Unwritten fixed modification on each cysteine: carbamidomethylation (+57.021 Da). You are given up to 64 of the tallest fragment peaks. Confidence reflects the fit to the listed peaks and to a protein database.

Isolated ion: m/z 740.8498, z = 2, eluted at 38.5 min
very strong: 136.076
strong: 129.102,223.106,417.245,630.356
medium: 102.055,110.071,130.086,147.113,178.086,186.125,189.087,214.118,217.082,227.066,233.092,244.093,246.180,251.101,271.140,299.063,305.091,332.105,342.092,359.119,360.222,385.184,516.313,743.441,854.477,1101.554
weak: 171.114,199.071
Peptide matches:
  YSEDDQINVGNVK (0.99)
Modified residues: none; Chemical formula: C62H97N17O25; Matched intensity: 87%; Backbone bonds with an ion: 9 of 12; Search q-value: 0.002; Source protein: Methanol dehydrogenase (Cytochrome) large subunit apoprotein (SAMN04488557_2193, A0A1I7NHC5); Observed mass: 1479.685 Da; Cleavage: one end was not made by the enzyme; Order taken from the database: Y1-S2, D4-Q6
Explained peaks: imm Y 136.076; y(4) 417.245; y(6) 630.356; a(2) 223.106; y(1)-H2O 129.102; y(5) 516.313; b(2)-H2O 233.092; y(7) 743.441; y(1) 147.113; NVG internal 271.140; b(2) 251.101; y(1)-NH3 130.086; DDQ internal 359.119; y(3) 360.222; SE internal 217.082; NV internal 214.118; DQ internal 244.093; y(8)-NH3 854.477; SE-CO internal 189.087; imm E 102.055; y(2) 246.180; NVGN internal 385.184; NV-CO internal 186.125; y(10) 1101.554; SE-H2O internal 199.071

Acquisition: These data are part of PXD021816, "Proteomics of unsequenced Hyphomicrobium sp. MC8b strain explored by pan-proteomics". The sample is from Hyphomicrobium sp. MC8b. Cell pellets lysed in LDS buffer with bead beating; short SDS-PAGE, single gel band in-gel trypsin digestion; nanoLC C18 90-min gradient on Q Exactive HF, Top20 data-dependent HCD, label-free quantification. Sample conditions: strain: MC8b; material: cells; medium: mineral minimal medium; time: exponential phase; genome: PRJEB40967. Enzyme used for proteolysis: trypsin. The spectra were recorded on Q Exactive HF.